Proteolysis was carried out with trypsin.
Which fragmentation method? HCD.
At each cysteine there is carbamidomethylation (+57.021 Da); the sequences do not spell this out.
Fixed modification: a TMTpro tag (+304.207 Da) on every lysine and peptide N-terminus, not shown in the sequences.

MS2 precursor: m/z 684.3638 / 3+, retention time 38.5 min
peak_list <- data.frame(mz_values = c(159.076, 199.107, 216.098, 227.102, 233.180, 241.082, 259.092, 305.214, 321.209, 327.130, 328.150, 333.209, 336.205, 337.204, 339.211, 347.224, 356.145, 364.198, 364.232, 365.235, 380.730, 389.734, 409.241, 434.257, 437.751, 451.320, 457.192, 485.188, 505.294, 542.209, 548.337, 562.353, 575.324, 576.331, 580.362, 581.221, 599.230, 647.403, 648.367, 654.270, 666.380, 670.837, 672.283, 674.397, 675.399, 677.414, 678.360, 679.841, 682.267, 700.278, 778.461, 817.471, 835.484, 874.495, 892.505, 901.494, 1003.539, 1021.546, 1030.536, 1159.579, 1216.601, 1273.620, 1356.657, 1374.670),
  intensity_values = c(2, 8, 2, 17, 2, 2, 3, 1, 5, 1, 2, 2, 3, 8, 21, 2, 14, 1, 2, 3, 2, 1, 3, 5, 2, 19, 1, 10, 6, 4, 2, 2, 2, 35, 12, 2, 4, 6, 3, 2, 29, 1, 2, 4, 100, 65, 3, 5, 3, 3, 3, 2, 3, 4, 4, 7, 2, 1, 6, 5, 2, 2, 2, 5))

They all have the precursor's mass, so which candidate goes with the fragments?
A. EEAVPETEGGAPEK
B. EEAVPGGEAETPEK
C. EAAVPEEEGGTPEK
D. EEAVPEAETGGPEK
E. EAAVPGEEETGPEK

Answer: C, EAAVPEEEGGTPEK.

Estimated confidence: very strong, 99%
Peak identities: 159.08 GT internal, 199.11 TP internal, 216.10 GGT internal, 227.10 PE internal, 241.08 EE-H2O internal, 259.09 EE internal, 305.21 tag ion, 328.15 TPE internal, 339.21 y(3)²⁺, 356.15 PEE internal, 380.73 y(4)-H2O²⁺, 389.73 y(4)²⁺, 409.24 y(5)-H2O²⁺, 434.26 b(1), 437.75 y(6)-H2O²⁺, 451.32 y(1), 485.19 PEEE internal, 505.29 b(2), 542.21 PEEEG internal, 548.34 a(3), 562.35 y(2)-H2O, 576.33 b(3), 580.36 y(2), 599.23 PEEEGG internal, 647.40 a(4), 675.40 b(4), 677.41 y(3), 678.36 parent-H2O³⁺, 679.84 y(10)-H2O²⁺, 778.46 y(4), 817.47 y(5)-H2O, 835.48 y(5), 874.50 y(6)-H2O, 892.51 y(6), 901.49 b(6), 1003.54 y(7)-H2O, 1021.55 y(7), 1030.54 b(7), 1159.58 b(8), 1216.60 b(9), 1273.62 b(10), 1356.66 b(11)-H2O, 1374.67 b(11)